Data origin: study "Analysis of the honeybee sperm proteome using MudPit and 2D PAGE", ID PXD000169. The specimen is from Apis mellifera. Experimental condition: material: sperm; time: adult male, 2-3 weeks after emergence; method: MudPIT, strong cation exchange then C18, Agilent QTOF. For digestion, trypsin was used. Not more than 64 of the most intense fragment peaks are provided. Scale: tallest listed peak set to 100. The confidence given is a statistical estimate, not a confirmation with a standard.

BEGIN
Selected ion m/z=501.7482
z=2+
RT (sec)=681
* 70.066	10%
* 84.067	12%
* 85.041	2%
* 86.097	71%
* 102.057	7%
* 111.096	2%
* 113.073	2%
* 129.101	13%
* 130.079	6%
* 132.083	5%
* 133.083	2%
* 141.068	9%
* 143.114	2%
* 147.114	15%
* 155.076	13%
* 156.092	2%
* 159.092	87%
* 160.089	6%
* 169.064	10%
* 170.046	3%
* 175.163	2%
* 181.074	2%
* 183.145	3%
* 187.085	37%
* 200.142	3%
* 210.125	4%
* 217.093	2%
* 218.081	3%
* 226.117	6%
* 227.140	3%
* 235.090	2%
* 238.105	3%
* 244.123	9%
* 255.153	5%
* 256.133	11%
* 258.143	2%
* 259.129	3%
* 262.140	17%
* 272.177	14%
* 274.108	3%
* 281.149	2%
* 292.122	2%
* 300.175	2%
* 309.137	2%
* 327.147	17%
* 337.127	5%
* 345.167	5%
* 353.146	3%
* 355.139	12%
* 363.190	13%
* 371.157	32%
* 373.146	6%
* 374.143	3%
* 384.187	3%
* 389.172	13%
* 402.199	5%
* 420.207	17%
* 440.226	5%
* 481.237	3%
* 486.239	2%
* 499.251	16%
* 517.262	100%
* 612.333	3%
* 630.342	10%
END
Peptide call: EGWIPGTDK
Confidence: confident
Calculated monoisotopic mass: 1001.4818 Da; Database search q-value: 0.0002; Taxon: Apis mellifera; Cleavage: one end was not made by the enzyme
Peak identities: Imm-P (70.066) | Imm-L/I (86.097) | a1 (102.057) | y1-H2O (129.101) | y1 (147.114) | Imm-W (159.092) | b2-H2O (169.064) | y2-H2O (244.123) | int(PGT) (256.133) | y5++ (259.129) | y2 (262.140) | int(WI-CO) (272.177) | int(GTD) (274.108) | int(WI) (300.175) | a3 (345.167) | b3-H2O (355.139) | y3 (363.190) | int(PGTD) (371.157) | b3 (373.146) | b3 isotope (374.143) | y4-H2O (402.199) | y4 (420.207) | b4 (486.239) | y5-H2O (499.251) | y5 (517.262) | y6-H2O (612.333) | y6 (630.342)